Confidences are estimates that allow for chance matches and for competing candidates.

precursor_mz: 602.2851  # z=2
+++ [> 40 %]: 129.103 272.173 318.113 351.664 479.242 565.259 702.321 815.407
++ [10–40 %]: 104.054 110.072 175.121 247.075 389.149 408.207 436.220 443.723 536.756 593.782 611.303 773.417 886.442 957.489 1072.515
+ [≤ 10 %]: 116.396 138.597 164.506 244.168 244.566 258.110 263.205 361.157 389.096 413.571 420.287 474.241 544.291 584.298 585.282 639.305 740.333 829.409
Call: MDAALHESSSR - highly likely
Molecular formula: C47H78N16O19S
Calculated monoisotopic mass: 1202.5350 Da
Precursor error: +17.2 ppm
Intensity explained: 70%
Backbone bonds with an ion: 8 of 10
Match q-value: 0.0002
From protein: Transcriptional repressor (C3Y92_12415, A0A4P6HLB1)
Protein positions: 1-11
Observed mass: 1202.556 Da
Order not fixed by the main ion series: none
Fragment annotation:
ion	m/z
immonium M	104.05
immonium H	110.07
y1+	175.12
b2+	247.08
internal-DAA	258.11
b3+	318.11
y6++	351.66
a4+	361.16
b4+	389.15
y7++	408.21
y4+	436.22
y8++	443.72
y9++	479.24
y10++	536.76
y5+	565.26
a6+	611.30
b6+	639.31
y6+	702.32
y7+	815.41
y8+	886.44
y9+	957.49
y10+	1072.52

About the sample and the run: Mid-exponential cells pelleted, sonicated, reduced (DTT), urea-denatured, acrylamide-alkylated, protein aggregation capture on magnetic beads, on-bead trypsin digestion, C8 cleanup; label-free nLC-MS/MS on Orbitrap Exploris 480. Recorded for this sample: material: cells; genotype: wild type; treatment: electron donor: ethanol; dose: 20 mM; medium: sulfate basal medium with cobalt and vitamin B12; time: mid-exponential phase. Peptides were generated by digestion with trypsin. Instrument: Orbitrap Exploris 480, HCD.